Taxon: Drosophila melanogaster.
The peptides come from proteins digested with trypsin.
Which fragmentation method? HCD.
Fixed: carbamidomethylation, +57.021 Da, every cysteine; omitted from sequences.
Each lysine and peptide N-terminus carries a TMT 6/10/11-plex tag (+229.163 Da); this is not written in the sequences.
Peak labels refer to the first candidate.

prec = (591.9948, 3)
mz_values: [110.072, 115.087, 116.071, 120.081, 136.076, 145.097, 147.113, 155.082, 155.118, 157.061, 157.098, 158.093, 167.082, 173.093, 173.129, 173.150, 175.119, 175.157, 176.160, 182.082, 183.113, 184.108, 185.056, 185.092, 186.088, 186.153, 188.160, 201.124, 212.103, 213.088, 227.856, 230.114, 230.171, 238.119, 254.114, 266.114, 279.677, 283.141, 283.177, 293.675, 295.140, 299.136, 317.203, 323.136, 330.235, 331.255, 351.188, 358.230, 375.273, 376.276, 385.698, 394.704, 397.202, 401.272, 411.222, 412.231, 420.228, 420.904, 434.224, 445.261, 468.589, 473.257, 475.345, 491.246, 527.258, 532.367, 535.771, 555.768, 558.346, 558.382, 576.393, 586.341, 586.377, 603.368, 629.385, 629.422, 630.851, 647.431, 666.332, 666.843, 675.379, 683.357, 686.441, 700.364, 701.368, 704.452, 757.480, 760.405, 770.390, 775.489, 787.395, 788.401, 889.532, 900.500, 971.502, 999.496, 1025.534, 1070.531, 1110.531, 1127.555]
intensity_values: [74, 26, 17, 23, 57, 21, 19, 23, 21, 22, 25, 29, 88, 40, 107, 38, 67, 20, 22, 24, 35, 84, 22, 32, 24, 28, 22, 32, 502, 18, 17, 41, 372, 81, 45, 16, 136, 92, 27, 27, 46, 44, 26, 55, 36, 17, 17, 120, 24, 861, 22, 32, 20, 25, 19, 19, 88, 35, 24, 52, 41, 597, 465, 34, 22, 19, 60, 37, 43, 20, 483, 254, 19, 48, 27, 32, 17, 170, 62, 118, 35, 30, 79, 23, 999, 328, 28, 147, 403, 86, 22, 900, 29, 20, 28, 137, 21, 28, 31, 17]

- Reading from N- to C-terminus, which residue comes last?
  Lysine, written K.

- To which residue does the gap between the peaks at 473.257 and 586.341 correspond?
  Observed difference: 113.084. Matching residue: leucine or isoleucine (L/I). Residue mass: 113.084.

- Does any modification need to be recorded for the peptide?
  No, none.

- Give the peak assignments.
  376.276  y1 +K
475.345  y2 +V
576.393  y3 +T
647.431  y4 +A
704.452  y5 +G
775.489  y6 +A
889.532  y7 +N
358.230  b1 +Q
473.257  b2 +D
586.341  b3 +I
701.368  b4 +D
788.401  b5 +S
999.496  b7 +PN
1070.531  b8 +A
1127.555  b9 +G
558.382  y3-H2O
629.422  y4-H2O
686.441  y5-H2O
757.480  y6-H2O
700.364  y12-NH3^2
683.357  b4-H2O
770.390  b5-H2O
1110.531  b9-NH3
330.235  a1
558.346  a3
760.405  a5
971.502  a7
145.097  internal-AT-CO
155.082  internal-AT-H2O
157.098  internal-SP-CO
158.093  internal-NA-CO
167.082  internal-SP-H2O
173.093  internal-AT
173.129  internal-TV-CO
183.113  internal-TV-H2O
184.108  internal-PN-CO
185.092  internal-SP
186.088  internal-NA
201.124  internal-TV
212.103  internal-PN
230.114  internal-GAT
283.141  internal-PNA
299.136  internal-SPN
230.171  whole tag

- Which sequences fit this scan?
  QDIDSPNAGATVK (very high)

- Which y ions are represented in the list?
  y1, y2, y3, y4, y5, y6 and y7.

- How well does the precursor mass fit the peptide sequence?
  Compared with the calculated m/z (591.9964), the error amounts to -2.7 ppm.

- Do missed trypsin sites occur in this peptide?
  None were missed.